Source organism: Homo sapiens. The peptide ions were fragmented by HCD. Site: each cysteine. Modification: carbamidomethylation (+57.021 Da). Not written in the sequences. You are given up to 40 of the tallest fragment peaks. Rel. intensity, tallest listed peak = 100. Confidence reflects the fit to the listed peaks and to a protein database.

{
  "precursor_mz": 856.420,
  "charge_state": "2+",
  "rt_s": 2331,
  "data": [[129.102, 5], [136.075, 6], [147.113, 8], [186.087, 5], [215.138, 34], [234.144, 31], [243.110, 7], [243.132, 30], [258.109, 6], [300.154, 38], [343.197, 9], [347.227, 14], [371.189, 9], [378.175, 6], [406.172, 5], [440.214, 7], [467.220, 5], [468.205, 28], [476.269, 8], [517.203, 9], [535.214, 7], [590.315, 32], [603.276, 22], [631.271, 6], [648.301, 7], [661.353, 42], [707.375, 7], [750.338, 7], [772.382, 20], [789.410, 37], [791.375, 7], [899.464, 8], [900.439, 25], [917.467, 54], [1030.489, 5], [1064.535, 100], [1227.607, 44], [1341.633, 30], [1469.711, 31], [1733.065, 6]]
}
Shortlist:
#1 IEGANYFQQANELSK | secure
PTMs: none
Chemical formula: C75H114N20O26
Monoisotopic mass: 1710.8213 Da
Intensity explained: 90%
Bonds covered: 13 of 14
Measured neutral mass: 1710.825 Da
Explained peaks:
ion	m/z
y(1)	147.113
y(2)	234.144
y(3)	347.227
y(4)	476.269
y(5)	590.315
y(6)	661.353
y(7)	789.410
y(8)	917.467
y(9)	1064.535
y(10)	1227.607
y(11)	1341.633
y(13)	1469.711
b(2)	243.132
b(3)	300.154
b(4)	371.189
b(6)	648.301
y(1)-H2O	129.102
y(7)-NH3	772.382
y(8)-H2O	899.464
y(8)-NH3	900.439
y(14)-NH3++	791.375
b(5)-H2O	467.220
b(5)-NH3	468.205
b(6)-NH3	631.271
a(2)	215.138
a(4)	343.197
int. AN	186.087
int. GAN	243.110
int. EGA	258.109
int. GANY	406.172
imm(Y)	136.075